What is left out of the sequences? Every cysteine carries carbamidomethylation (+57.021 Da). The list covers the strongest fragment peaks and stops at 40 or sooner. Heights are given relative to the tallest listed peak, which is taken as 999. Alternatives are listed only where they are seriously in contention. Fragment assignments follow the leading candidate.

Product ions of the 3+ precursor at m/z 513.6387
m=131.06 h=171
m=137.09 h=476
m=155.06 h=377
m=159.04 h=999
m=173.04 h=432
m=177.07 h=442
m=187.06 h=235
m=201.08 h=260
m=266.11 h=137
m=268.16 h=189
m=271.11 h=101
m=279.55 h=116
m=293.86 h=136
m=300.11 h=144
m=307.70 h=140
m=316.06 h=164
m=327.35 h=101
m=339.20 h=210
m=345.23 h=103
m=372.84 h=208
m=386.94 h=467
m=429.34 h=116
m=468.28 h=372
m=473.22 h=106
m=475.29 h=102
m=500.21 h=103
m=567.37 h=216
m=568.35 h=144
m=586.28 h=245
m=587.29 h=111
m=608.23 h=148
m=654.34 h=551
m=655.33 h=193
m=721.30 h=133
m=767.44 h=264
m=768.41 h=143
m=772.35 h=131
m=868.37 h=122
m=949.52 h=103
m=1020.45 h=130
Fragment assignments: {"155.06": "y1 +K[Label:13C(6)15N(2)]", "268.16": "y2 +L", "339.20": "y3 +A", "468.28": "y4 +E", "567.37": "y5 +V", "654.34": "y6 +S", "767.44": "y7 +L", "345.23": "b3 +K[Label:13C(6)15N(2)]AH", "173.04": "b3^2", "473.22": "b4 +Q", "586.28": "b5 +L", "293.86": "b5^2", "772.35": "b6 +W", "386.94": "b6^2", "137.09": "y1-H2O", "159.04": "imm. W", "587.29": "b5 M+1", "655.33": "y6 M+1", "768.41": "y7 M+1"}
Candidate sequences:
1. K[Label:13C(6)15N(2)]AHQLWLSVEALK[Label:13C(6)15N(2)] | 0.99
Modified residues: a heavy SILAC label on K1 and a heavy SILAC label on K13 | Elemental formula: C59[13C]12H115N15[15N]4O18 | Monoisotopic mass: 1537.8951 Da | Backbone bonds with an ion: 10 of 12 | From protein: MICOS complex subunit MIC60 (IMMT, Q16891) | Protein's organism: Homo sapiens | Measured neutral mass: 1537.894 Da | Residues whose order the peaks leave open: K1-H3

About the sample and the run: The specimen is from Homo sapiens. MS used: Orbitrap Fusion. MS2 resolution: low (0.5 m/z tolerance).